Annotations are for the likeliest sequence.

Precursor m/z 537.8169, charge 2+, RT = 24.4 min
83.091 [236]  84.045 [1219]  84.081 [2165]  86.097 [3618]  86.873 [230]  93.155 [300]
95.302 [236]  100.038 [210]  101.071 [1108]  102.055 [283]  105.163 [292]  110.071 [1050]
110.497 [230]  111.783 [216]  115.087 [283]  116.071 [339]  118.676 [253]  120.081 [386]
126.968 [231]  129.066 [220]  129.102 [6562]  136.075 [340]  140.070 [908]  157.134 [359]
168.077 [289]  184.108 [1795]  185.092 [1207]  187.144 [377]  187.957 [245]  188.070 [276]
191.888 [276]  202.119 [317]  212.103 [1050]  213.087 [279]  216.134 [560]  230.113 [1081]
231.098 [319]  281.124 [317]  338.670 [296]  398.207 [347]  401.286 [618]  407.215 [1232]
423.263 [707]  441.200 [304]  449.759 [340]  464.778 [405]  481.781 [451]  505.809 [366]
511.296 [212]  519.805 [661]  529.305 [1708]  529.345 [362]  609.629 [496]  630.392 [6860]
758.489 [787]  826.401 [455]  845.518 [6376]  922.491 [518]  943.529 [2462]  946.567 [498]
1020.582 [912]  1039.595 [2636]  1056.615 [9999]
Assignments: y3 +RLL (401.286), y4 +Q (529.345), y5 +T (630.392), y6 +K (758.489), y7 +S (845.518), y7 2+ (423.263), y8 +T (946.567), b2 +QT (230.113), b8 (943.529), y8-H2O 2+ (464.778), b2-H2O (212.103), b2-NH3 (213.087), b7-NH3 2+ (407.215), a1 (101.071), a2 (202.119), prec-NH3 2+ (529.305), int SK (216.134), Imm-Q-NH3 (84.045), Imm-K-NH3 (84.081), Imm-L/I (86.097)
Putative IDs:
1) QTSKTQRLL [99%]
Share of listed intensity explained: 48%
Bonds covered: 7 of 8
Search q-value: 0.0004
Protein: Arf-GAP with Rho-GAP domain, ANK repeat and PH domain-containing protein 1 (ARAP1, Q96P48)
Organism: Homo sapiens
Precursor neutral mass: 1073.619 Da

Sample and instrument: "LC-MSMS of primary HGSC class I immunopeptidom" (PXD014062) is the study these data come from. Source species: Homo sapiens. The sample: material: ovarian tumor tissue; clinical group: high-grade serous ovarian carcinoma; extract: MHC class I immunoprecipitated peptides (W6/32). The peptides were not produced by a protease digestion step. Measured on Q Exactive HF.